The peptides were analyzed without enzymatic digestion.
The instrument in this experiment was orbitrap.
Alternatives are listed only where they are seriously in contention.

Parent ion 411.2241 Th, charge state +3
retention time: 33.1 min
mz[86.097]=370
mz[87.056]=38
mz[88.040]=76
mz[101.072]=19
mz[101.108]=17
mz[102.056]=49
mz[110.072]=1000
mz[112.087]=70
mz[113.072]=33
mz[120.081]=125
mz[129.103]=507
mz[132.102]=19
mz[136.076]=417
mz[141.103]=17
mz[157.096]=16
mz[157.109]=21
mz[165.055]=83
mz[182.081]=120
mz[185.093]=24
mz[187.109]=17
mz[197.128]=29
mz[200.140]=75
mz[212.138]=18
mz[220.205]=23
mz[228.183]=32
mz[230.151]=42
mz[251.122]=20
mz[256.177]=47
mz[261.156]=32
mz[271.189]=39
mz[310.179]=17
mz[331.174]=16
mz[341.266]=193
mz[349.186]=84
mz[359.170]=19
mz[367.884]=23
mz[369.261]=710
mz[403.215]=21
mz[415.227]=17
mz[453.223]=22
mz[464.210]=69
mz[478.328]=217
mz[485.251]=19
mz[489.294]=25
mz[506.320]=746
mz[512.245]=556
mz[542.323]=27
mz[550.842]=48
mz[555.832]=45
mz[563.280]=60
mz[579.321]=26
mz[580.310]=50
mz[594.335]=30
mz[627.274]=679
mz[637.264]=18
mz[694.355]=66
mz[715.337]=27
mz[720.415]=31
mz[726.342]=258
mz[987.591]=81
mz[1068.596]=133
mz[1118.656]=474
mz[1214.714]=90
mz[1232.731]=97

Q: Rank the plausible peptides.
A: RVLHVDSRSY, 99%

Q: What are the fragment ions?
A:
86.097 Imm-L/I
88.040 Imm-D
110.072 Imm-H
112.087 Imm-R-NH3
136.076 Imm-Y
182.081 y1
228.183 a2
256.177 b2
331.174 internal-SRS
341.266 a3
359.170 internal-DSR
369.261 b3
478.328 a4
489.294 b4-NH3
506.320 b4
512.245 y4
627.274 y5
720.415 b6
726.342 y6

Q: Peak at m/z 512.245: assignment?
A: At m/z 512.245 the ion is y4, which denotes the last 4 residues (SRSY), charge 1+.

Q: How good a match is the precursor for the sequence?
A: Referenced to the computed m/z of 411.2229, the error is +2.9 ppm.

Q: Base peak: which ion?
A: What appears at m/z 110.072 is Imm-H, namely the immonium ion of histidine.